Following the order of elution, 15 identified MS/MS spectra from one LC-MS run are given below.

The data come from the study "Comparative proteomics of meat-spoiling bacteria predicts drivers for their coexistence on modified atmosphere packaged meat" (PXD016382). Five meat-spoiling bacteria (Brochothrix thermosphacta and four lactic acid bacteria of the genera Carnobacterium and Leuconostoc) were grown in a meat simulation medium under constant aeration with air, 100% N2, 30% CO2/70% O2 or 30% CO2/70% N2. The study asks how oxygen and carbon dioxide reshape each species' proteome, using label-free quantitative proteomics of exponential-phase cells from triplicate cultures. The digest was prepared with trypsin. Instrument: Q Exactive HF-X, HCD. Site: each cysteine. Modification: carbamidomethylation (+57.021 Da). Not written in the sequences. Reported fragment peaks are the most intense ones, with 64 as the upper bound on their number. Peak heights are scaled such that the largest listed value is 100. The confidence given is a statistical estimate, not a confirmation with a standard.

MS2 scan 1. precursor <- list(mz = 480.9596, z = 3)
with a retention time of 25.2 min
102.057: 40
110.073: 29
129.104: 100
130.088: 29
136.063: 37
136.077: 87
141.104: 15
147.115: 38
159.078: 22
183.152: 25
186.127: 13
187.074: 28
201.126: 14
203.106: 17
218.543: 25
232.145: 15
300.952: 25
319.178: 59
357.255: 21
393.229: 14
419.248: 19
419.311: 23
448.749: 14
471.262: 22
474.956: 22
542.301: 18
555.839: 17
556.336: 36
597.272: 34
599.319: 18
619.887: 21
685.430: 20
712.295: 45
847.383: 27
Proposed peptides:
  TTKPINTAEKPIK, probability 90%
Mass error: +15.4 ppm | Backbone bonds with an ion: 5 of 12 | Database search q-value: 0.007 | Protein match: beta-N-acetylhexosaminidase (CNY62_00435, A0A1D2LK72) | Observed mass: 1439.857 Da
Identified fragments: y1 147.115, y3 357.255, y6 685.430, y10(2+) 555.839, y11(2+) 619.887, b2 203.106, y1-H2O 129.104, y1-NH3 130.088, prec-H2O(3+) 474.956, imm. E 102.057

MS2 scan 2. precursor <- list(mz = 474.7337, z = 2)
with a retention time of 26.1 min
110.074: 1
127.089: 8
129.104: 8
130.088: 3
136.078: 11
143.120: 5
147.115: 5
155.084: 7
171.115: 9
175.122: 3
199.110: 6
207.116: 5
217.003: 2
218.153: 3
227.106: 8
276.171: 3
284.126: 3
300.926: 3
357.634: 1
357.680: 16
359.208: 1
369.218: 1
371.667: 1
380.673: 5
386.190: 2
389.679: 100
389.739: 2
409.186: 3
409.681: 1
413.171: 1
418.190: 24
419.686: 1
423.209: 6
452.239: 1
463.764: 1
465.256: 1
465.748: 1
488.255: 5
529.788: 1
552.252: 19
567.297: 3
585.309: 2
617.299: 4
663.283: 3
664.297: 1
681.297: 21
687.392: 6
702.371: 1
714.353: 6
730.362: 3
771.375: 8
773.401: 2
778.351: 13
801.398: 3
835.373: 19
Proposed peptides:
  LGPEEM[Oxidation]TR, probability 99%
Mass error: +15.4 ppm | Backbone bonds with an ion: 7 of 7 | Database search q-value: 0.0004 | Observed mass: 947.453 Da
Identified fragments: y1 175.122, y2 276.171, y3 423.209, y4 552.252, y5 681.297, y6 778.351, y6(2+) 389.679, y7 835.373, y7(2+) 418.190, b2 171.115, y3-CH4SO 359.208, y4-CH4SO 488.255, y5-CH4SO 617.299, y5-H2O 663.283, y6-CH4SO 714.353, y6-CH4SO(2+) 357.680, y6-H2O(2+) 380.673, y7-CH4SO 771.375, y7-CH4SO(2+) 386.190, y7-H2O(2+) 409.186, y7-NH3(2+) 409.681, a2 143.120, int. GP-CO 127.089, int. GP 155.084, int. PE-CO 199.110, int. PE 227.106, int. GPE 284.126, int. GPEE 413.171

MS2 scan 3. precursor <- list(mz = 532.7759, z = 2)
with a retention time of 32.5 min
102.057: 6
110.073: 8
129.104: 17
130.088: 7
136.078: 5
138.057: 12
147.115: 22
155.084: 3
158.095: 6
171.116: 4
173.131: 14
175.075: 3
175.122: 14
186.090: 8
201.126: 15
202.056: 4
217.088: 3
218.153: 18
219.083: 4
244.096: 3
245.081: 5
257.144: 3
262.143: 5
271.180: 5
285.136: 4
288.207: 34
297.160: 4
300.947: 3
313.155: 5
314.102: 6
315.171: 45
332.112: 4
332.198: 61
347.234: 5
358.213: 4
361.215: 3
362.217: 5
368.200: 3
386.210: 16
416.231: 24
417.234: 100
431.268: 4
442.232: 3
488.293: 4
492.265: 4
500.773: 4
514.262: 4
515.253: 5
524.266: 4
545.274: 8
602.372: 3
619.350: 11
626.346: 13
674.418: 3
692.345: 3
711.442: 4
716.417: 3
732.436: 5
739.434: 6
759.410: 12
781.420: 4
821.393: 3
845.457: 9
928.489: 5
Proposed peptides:
  M[Oxidation]NEEVVTVK, probability 90%
Mass error: +14.3 ppm | Backbone bonds with an ion: 3 of 8 | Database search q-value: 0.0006 | Protein match: PTS beta-glucoside transporter subunit EIIBCA (CNY62_04810, A0A1D2LFM2) | Observed mass: 1063.537 Da
Identified fragments: y1 147.115, y3 347.234, y6 674.418, y1-NH3 130.088, prec-CH4SO(2+) 500.773

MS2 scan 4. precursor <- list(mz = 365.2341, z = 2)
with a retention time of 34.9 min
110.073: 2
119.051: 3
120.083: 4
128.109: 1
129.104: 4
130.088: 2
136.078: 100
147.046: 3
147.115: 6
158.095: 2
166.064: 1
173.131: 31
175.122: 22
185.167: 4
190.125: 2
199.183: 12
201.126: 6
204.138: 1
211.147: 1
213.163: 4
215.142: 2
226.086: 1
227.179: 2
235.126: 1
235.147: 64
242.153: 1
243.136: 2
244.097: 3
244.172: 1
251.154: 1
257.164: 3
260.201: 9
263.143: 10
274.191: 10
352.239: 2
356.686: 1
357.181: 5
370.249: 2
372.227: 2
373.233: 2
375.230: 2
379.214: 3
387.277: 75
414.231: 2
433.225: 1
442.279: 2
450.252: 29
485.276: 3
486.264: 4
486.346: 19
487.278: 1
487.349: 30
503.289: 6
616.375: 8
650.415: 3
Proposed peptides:
  IIAGDIK, probability 85%
  something unlisted, probability 15%
Mass error: +14.2 ppm | Backbone bonds with an ion: 5 of 6 | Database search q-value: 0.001 | Observed mass: 728.454 Da
Identified fragments: y1 147.115, y2 260.201, y3 375.230, y5 503.289, y6 616.375, b2 227.179, y1-H2O 129.104, y1-NH3 130.088, y5-H2O 485.276, y5-NH3 486.264, a2 199.183

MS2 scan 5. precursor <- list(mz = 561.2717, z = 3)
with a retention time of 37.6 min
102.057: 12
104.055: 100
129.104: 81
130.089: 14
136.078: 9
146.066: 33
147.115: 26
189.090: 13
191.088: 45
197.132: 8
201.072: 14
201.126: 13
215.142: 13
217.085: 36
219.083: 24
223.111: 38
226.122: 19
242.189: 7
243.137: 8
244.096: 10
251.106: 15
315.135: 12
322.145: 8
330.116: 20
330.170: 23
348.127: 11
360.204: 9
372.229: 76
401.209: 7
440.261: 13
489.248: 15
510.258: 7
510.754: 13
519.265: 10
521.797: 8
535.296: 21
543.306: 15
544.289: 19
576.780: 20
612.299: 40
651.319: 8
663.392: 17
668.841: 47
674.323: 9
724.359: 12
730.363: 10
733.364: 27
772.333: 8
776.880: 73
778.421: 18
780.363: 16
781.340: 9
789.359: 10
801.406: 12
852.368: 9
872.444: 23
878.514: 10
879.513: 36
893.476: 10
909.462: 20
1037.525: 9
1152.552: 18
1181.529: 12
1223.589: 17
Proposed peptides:
  EEHIAAEIDNAENAR, probability 90%
Mass error: +13.6 ppm | Backbone bonds with an ion: 6 of 14 | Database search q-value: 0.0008 | Protein match: ATP synthase subunit b (atpF, A0A2X0QP91) | Observed mass: 1680.793 Da
Identified fragments: y3 360.204, y4 489.248, y7 789.359, y14(2+) 776.880, b6 651.319, b7 780.363, y7-NH3 772.333, a1 102.057
Probable co-eluting peptide: MSELADQMDKYPQK [z=3] - y1 147.115, b2 219.083, b3 348.127, y3 372.229, y4 535.296, y5 663.392, y6 778.421, y7 909.462, y8 1037.525, y9 1152.552, y10 1223.589

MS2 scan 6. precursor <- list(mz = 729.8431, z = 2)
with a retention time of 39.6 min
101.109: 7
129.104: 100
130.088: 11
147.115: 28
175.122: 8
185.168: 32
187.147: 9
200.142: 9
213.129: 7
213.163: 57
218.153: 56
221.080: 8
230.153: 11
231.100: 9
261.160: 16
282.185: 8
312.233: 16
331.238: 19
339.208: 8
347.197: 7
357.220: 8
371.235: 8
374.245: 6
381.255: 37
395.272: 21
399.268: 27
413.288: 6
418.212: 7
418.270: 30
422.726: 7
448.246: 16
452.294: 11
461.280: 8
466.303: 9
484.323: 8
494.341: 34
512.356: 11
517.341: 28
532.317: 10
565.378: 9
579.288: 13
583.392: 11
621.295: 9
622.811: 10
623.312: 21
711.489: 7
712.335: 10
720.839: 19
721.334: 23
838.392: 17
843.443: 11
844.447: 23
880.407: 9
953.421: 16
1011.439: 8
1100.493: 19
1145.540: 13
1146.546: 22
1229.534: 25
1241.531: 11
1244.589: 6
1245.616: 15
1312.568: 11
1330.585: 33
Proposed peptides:
  KTEFDCVMTEAK, probability 99%
Mass error: +12.7 ppm | Backbone bonds with an ion: 10 of 11 | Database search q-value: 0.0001 | Protein match: Carbonic anhydrase (BTBSAS_10144, A0A1D2KNE6) | Observed mass: 1457.672 Da
Identified fragments: y1 147.115, y2 218.153, y3 347.197, y4 448.246, y5 579.288, y7 838.392, y8 953.421, y9 1100.493, y10 1229.534, y11 1330.585, b2 230.153, b5 621.295, b7 880.407, b8 1011.439, b10 1241.531, b11 1312.568, y1-H2O 129.104, y1-NH3 130.088, y2-H2O 200.142, b2-NH3 213.129, a1 101.109, prec-H2O(2+) 720.839, prec-NH3(2+) 721.334

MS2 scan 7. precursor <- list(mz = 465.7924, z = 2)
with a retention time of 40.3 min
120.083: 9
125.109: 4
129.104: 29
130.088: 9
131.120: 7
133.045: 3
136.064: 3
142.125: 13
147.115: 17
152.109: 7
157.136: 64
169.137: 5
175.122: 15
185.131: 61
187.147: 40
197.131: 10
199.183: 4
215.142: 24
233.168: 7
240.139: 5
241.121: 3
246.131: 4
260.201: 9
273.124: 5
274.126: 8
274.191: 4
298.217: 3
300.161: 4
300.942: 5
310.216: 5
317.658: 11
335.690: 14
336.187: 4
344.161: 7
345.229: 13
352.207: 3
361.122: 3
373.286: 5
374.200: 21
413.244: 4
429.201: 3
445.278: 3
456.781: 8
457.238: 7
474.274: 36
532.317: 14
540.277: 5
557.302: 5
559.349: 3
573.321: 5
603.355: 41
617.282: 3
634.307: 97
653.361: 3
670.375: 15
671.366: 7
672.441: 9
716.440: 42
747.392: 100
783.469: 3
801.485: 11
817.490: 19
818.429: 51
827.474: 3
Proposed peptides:
  LTIASNALK, probability 99%
Mass error: +16.8 ppm | Backbone bonds with an ion: 6 of 8 | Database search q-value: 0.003 | Observed mass: 929.570 Da
Identified fragments: y1 147.115, y2 260.201, y5 532.317, y6 603.355, y7 716.440, y8 817.490, b2 215.142, y1-H2O 129.104, y1-NH3 130.088, b2-H2O 197.131, b3-H2O 310.216, a2 187.147, int. ASN 273.124, int. ASNA 344.161
Probable co-eluting peptide: LALCEAVR [z=2] - y1 175.122, b2 185.131, y2 274.191, b3 298.217, y3 345.229, y4 474.274, y5 634.307, y6 747.392, y7 818.429

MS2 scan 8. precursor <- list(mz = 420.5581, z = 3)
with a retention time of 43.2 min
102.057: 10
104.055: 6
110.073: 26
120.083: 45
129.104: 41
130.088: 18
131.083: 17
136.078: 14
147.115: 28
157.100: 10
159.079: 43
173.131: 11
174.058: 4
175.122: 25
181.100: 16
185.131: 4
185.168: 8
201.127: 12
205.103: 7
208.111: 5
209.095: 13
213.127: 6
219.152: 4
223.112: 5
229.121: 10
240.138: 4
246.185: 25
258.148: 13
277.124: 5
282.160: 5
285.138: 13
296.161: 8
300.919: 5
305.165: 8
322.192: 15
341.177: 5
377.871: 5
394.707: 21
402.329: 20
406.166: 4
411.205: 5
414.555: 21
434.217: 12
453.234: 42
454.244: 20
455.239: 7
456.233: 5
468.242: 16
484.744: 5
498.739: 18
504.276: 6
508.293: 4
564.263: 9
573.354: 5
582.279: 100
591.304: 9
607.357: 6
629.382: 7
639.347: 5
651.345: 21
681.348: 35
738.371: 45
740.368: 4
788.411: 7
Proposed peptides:
  QPVFHFEEVK, probability 99%
Mass error: +14.1 ppm | Backbone bonds with an ion: 7 of 9 | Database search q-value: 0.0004 | Protein match: Alpha-acetolactate decarboxylase (budA, A0A1D2KW41) | Observed mass: 1258.652 Da
Identified fragments: y1 147.115, y2 246.185, y4 504.276, y5 651.345, y6 788.411, y6(2+) 394.707, y7(2+) 468.242, y9(3+) 377.871, b5(2+) 305.165, y1-H2O 129.104, y1-NH3 130.088, b2-H2O 208.111, b2-NH3 209.095, b4-NH3 455.239, b5-H2O(2+) 296.161, b7-H2O(2+) 434.217, b8-H2O(2+) 498.739, prec-H2O(3+) 414.555, int. FEE 406.166, imm. E 102.057, imm. H 110.073, imm. F 120.083

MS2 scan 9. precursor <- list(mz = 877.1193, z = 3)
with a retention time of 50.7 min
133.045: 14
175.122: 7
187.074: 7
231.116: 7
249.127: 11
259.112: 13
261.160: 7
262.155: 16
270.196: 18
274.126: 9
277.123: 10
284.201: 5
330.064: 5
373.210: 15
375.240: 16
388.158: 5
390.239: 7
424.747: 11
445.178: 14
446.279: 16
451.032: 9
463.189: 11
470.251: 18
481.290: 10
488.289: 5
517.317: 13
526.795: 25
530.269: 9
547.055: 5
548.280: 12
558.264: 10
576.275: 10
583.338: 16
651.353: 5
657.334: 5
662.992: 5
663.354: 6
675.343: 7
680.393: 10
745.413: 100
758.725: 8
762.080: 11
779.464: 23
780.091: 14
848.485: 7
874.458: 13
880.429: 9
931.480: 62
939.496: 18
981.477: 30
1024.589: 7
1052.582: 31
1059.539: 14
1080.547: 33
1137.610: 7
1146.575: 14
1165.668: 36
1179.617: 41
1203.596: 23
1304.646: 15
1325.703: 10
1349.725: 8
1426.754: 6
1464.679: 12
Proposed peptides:
  RLPANQVCILCTGSQGEPMAALSR, probability 99%
Mass error: +16.2 ppm | Backbone bonds with an ion: 18 of 23 | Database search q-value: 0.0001 | Protein match: Ribonuclease J (rnjA, A0A1D2KE14) | Observed mass: 2628.336 Da
Identified fragments: y1 175.122, y2 262.155, y3 375.240, y4 446.279, y5 517.317, y7 745.413, y7(2+) 373.210, y8 874.458, y9 931.480, y10 1059.539, y10(2+) 530.269, y11 1146.575, y12 1203.596, y13 1304.646, y14 1464.679, b2 270.196, b6 680.393, b7 779.464, b7(2+) 390.239, b8 939.496, b8(2+) 470.251, b9 1052.582, b9(2+) 526.795, b10 1165.668, b10(2+) 583.338, b11 1325.703, b11(2+) 663.354, b12 1426.754, a9 1024.589, int. GE 187.074, int. CI 274.126, imm. C(cam) 133.045
Probable co-eluting peptide: EFEGIVVTNDYNLNK [z=2] - y2 261.160, b2 277.123, b4 463.189, y4 488.289, b5 576.275, y5 651.353, b6 675.343, y7 880.429, y8 981.477, y9 1080.547, y10 1179.617, y12 1349.725

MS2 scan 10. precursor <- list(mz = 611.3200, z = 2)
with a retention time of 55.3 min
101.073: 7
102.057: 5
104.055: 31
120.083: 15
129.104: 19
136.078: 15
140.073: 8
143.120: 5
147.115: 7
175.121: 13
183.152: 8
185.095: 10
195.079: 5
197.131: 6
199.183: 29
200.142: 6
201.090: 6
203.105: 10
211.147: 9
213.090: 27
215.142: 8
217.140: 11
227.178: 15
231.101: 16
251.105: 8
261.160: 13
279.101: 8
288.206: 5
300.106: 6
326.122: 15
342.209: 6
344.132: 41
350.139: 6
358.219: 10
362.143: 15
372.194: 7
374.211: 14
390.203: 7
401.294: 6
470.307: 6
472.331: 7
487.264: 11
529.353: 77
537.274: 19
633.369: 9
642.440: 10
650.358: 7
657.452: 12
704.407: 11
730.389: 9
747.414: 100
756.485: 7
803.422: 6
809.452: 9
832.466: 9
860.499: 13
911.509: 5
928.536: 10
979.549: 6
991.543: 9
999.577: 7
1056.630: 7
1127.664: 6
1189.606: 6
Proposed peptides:
  ETMLPLFENK, probability 99%
Mass error: +11.7 ppm | Backbone bonds with an ion: 8 of 9 | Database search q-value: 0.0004 | Observed mass: 1220.625 Da
Identified fragments: y1 147.115, y2 261.160, y3 390.203, y4 537.274, y5 650.358, y6 747.414, y6(2+) 374.211, y7 860.499, y8 991.543, b2 231.101, b3 362.143, y1-H2O 129.104, y3-H2O 372.194, y6-NH3 730.389, y8-H2O(2+) 487.264, b2-H2O 213.090, b3-H2O 344.132, a1 102.057, a2 203.105, int. LP-CO 183.152, int. LP 211.147, int. PLF 358.219, imm. M 104.055, imm. F 120.083
Probable co-eluting peptide: KLLDYAQAGDNIGALLR [z=3] - y1 175.121, y2 288.206, y3 401.294, b4 470.307, y4 472.331, y5 529.353, b5 633.369, y6 642.440, b6 704.407, y7 756.485, b7 832.466, y9 928.536, y10 999.577, b11 1189.606

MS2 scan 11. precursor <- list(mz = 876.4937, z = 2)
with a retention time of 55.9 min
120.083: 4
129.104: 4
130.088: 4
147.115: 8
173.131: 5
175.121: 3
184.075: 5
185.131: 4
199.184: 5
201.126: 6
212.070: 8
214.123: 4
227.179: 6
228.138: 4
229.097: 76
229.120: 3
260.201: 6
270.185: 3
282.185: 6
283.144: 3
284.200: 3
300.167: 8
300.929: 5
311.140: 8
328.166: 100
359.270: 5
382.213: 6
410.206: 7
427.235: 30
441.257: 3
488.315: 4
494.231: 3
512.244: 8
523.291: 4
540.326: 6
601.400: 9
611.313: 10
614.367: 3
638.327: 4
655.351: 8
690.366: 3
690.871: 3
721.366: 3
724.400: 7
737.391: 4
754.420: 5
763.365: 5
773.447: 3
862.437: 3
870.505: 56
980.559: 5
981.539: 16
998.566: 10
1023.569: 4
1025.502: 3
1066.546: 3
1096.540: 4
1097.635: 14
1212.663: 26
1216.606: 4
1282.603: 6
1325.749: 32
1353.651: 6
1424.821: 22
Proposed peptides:
  NNVVLDVQPGDLEVIK, probability 99%
Mass error: +15.0 ppm | Backbone bonds with an ion: 13 of 15 | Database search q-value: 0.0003 | Protein match: Glycoside hydrolase family 1 protein (CNY62_04770, A0A291C192) | Observed mass: 1750.973 Da
Identified fragments: y1 147.115, y2 260.201, y3 359.270, y4 488.315, y5 601.400, y7 773.447, y8 870.505, y9 998.566, y10 1097.635, y11 1212.663, y12 1325.749, y13 1424.821, b2 229.097, b3 328.166, b4 427.235, b5 540.326, b6 655.351, b7 754.420, y1-H2O 129.104, y1-NH3 130.088, y9-H2O 980.559, y9-NH3 981.539, b2-NH3 212.070, b3-NH3 311.140, b4-NH3 410.206, b5-NH3 523.291, b6-NH3 638.327, b7-NH3 737.391, a3 300.167, int. LD-CO 201.126, int. NV 214.123, int. VQ 228.138, int. LD 229.120, int. QPG 283.144, int. VQPG 382.213, int. PGDLE 512.244, int. PGDLEV 611.313

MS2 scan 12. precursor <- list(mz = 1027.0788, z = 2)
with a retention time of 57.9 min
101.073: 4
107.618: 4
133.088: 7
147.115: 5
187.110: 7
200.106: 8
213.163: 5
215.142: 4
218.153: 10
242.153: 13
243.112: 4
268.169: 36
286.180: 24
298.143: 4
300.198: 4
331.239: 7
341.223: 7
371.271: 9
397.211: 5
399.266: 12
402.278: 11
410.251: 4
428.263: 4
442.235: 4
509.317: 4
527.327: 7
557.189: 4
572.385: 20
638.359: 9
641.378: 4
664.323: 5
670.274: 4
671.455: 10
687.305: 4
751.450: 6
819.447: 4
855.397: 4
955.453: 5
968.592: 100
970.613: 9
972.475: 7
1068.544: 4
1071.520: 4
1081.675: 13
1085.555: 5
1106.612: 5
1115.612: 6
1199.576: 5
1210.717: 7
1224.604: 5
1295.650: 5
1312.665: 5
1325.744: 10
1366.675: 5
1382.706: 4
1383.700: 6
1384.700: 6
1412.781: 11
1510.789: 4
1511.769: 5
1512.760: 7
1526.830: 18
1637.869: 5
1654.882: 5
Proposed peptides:
  VSVLQNSDEIPAEVGLAIAK, probability 99%
Mass error: +15.9 ppm | Backbone bonds with an ion: 15 of 19 | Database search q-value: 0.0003 | Protein match: 50S RNA-binding protein (yqeI, A0A1D2LFP2) | Observed mass: 2052.143 Da
Identified fragments: y1 147.115, y2 218.153, y3 331.239, y4 402.278, y6 572.385, y7 671.455, y10 968.592, y11 1081.675, y12 1210.717, y13 1325.744, y14 1412.781, y15 1526.830, y16 1654.882, b2 187.110, b3 286.180, b4 399.266, b5 527.327, b9 972.475, b10 1085.555, b13 1382.706, y16-NH3 1637.869, b3-H2O 268.169, b5-H2O 509.317, b9-NH3 955.453, b10-NH3 1068.544, a4 371.271, int. VL 213.163, int. LQ 242.153, int. QN 243.112, int. PAE 298.143, int. SVL 300.198, int. VLQ 341.223, int. PAEV 397.211, imm. Q 101.073, b13 M+1 1383.700, b13 M+2 1384.700

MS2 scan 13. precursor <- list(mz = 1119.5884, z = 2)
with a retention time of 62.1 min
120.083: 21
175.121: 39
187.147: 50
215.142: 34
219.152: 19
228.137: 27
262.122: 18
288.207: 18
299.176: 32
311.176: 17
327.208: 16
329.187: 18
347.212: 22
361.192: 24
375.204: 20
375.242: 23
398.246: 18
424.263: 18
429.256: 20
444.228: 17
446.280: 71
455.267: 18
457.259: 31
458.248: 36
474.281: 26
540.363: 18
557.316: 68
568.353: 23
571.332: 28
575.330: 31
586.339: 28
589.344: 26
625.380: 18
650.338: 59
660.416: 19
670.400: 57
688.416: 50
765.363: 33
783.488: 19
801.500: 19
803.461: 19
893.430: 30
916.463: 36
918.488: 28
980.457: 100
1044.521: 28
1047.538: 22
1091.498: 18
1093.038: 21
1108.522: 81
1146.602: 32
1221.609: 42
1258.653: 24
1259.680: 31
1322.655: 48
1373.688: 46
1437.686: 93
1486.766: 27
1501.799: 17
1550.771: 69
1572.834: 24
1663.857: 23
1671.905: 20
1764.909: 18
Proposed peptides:
  VFGGLTLLDTLQSQDGM[Oxidation]ASLR, probability 99%
Mass error: +11.6 ppm | Backbone bonds with an ion: 16 of 20 | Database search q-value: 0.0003 | Observed mass: 2237.162 Da
Identified fragments: y1 175.121, y2 288.207, y3 375.242, y4 446.280, y6 650.338, y7 765.363, y8 893.430, y9 980.457, y10 1108.522, y11 1221.609, y12 1322.655, y13 1437.686, y14 1550.771, y15 1663.857, y16 1764.909, b4 361.192, b5 474.281, b6 575.330, b7 688.416, b8 801.500, y4-NH3 429.256, y6-CH4SO 586.339, y9-CH4SO 916.463, y10-CH4SO 1044.521, y10-NH3 1091.498, y12-CH4SO 1258.653, y13-CH4SO 1373.688, y14-CH4SO 1486.766, b6-H2O 557.316, b7-H2O 670.400, b8-H2O 783.488, a2 219.152, a7 660.416, int. LT-CO 187.147, int. LT 215.142, int. GGL 228.137, int. FGG 262.122, int. LQS-H2O 311.176, int. LQS 329.187, imm. F 120.083

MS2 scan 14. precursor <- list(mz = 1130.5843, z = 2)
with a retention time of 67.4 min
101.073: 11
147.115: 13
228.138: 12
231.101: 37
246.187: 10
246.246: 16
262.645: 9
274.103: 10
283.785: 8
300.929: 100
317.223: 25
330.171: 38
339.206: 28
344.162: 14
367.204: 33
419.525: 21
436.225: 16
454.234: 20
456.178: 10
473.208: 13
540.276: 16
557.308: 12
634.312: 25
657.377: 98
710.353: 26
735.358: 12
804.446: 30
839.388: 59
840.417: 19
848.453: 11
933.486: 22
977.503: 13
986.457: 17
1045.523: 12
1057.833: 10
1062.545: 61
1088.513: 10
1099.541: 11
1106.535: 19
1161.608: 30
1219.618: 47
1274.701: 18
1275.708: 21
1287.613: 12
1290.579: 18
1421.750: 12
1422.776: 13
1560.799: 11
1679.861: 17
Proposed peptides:
  [Gln->pyro-Glu]-QGVVSQQEFLVEEFPGWGIK, probability 99%
Mass error: +14.5 ppm | Backbone bonds with an ion: 12 of 19 | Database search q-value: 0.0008 | Observed mass: 2259.154 Da
Identified fragments: y1 147.115, y3 317.223, y6 657.377, y7 804.446, y8 933.486, y9 1062.545, y10 1161.608, y11 1274.701, y12 1421.750, b4 367.204, b5 454.234, b7 710.353, b8 839.388, b9 986.457, b10 1099.541, y9-NH3 1045.523, b5-H2O 436.225, a4 339.206, int. SQQ 344.162, imm. Q 101.073, y11 M+1 1275.708

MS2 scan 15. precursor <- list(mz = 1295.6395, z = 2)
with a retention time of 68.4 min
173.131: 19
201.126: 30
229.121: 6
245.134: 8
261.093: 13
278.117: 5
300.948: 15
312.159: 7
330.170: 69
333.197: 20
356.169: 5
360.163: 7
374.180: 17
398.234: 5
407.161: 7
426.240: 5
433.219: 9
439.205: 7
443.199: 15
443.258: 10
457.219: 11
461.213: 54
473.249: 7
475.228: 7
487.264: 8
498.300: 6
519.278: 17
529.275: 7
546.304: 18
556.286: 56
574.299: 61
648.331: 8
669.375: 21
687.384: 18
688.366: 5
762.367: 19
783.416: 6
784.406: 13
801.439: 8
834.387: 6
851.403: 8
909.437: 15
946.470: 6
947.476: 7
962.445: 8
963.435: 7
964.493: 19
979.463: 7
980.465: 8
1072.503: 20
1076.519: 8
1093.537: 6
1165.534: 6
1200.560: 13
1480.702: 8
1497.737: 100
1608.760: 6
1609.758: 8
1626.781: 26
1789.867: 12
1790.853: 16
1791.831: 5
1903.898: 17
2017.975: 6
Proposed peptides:
  TVEMLINYEPSLQYFNEWWK, probability 99%
Mass error: +15.2 ppm | Backbone bonds with an ion: 13 of 19 | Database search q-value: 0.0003 | Protein match: Glucose-6-phosphate isomerase (pgi, A0A1D2LA04) | Observed mass: 2589.264 Da
Identified fragments: y2 333.197, y3 519.278, y5 762.367, y6 909.437, y7 1072.503, y8 1200.560, y11 1497.737, y12 1626.781, y14 1903.898, b2 201.126, b3 330.170, b4 461.213, b5 574.299, b6 687.384, b8 964.493, b9 1093.537, y11-NH3 1480.702, y12-H2O 1608.760, y12-NH3 1609.758, b3-H2O 312.159, b4-H2O 443.199, b5-H2O 556.286, b6-H2O 669.375, b7-H2O 783.416, b7-NH3 784.406, b9-NH3 1076.519, a2 173.131, a4 433.219, a5 546.304, int. VE 229.121, int. ML 245.134, int. EM 261.093, int. NY 278.117, int. EML-H2O 356.169, int. VEM 360.163, int. EML 374.180, int. NYE 407.161, int. PSLQ 426.240, int. QYF 439.205, int. VEML 473.249, int. EMLI 487.264